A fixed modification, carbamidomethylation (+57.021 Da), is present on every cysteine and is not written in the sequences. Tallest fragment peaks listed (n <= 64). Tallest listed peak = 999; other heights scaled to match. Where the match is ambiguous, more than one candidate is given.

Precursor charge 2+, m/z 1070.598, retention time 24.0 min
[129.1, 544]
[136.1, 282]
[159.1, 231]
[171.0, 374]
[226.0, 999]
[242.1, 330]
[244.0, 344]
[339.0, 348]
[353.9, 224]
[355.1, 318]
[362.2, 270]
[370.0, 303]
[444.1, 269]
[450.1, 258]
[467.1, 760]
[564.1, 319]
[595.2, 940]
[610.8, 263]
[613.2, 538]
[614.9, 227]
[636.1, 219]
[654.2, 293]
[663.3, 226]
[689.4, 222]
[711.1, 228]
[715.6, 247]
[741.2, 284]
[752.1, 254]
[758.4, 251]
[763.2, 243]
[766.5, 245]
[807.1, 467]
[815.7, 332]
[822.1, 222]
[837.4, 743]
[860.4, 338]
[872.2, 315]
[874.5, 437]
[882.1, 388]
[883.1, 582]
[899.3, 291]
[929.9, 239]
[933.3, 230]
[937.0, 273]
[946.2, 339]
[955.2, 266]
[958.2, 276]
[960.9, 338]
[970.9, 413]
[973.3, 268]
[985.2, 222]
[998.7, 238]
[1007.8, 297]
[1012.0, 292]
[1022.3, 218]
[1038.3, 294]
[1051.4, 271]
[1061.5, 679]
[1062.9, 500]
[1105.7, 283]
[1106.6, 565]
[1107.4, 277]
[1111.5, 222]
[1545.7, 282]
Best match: PQLQKPAPAFAGTAVVNGVFK
Probability correct: 0.99
Alternatives: none found
Calculated monoisotopic mass: 2139.1841 Da
Share of listed intensity explained: 35%
Source protein: Peroxiredoxin 2 (Prx2, Q9V3P0)
Taxon: Drosophila melanogaster
Annotated peaks:
b2 226.0
b5 595.2
b4 467.1
y17 2+ 837.4
parent-H2O 2+ 1061.5
b18 2+ 874.5
b3 339.0
b8 860.4
y5 564.1
b13 2+ 654.2
y16 1545.7
y19 2+ 958.2
y10-H2O 973.3
y4 or b4-NH3 450.1
b7 763.2
y6 663.3
y14 2+ 689.4
y20 2+ 1022.3

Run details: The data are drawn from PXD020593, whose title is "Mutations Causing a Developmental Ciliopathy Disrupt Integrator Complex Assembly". The study's record names Drosophila melanogaster and Homo sapiens. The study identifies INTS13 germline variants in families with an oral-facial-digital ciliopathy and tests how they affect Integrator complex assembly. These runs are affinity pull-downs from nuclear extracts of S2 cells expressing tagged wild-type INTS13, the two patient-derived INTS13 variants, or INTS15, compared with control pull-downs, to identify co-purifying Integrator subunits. Recorded for this sample: strain: S2. Protease for the digest: trypsin. Mass spectrometer: Orbitrap Fusion. The fragment scans are low resolution (about ±0.5 m/z).